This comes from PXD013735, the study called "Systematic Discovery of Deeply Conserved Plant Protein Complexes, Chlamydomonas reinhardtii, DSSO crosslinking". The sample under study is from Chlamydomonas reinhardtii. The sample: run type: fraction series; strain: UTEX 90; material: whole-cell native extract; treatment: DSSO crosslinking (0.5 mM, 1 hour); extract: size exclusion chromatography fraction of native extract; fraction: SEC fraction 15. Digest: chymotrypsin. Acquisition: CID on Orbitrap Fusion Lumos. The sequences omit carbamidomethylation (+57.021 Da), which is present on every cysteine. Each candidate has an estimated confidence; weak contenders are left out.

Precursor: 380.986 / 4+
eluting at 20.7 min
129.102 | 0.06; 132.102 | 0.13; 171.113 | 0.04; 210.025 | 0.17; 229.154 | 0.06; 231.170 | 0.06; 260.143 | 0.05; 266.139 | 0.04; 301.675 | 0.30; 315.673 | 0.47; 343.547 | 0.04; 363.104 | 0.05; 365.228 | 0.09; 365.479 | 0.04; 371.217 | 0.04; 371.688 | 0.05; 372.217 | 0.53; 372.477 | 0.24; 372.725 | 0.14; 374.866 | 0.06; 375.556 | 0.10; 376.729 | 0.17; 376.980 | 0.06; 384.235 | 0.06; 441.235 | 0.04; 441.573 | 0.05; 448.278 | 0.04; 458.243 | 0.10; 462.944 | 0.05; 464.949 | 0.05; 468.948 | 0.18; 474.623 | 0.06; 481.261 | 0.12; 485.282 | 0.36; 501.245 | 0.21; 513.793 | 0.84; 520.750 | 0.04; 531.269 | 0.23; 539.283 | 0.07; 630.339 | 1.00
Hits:
1) KMPVKTKFLTKTV 0.90
Modified residues: none
Molecular formula: C71H125N17O17S
Calculated mass: 1519.9160 Da
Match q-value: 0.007
Precursor neutral mass: 1519.915 Da
Order not fixed by the main ion series: P3-L9, T10-V13
Peak labels:
* 260.14 = b2
* 376.73 = precursor-NH3++++
* 376.98 = precursor-NH3++++ iso1
* 448.28 = y4
* 464.95 = y12+++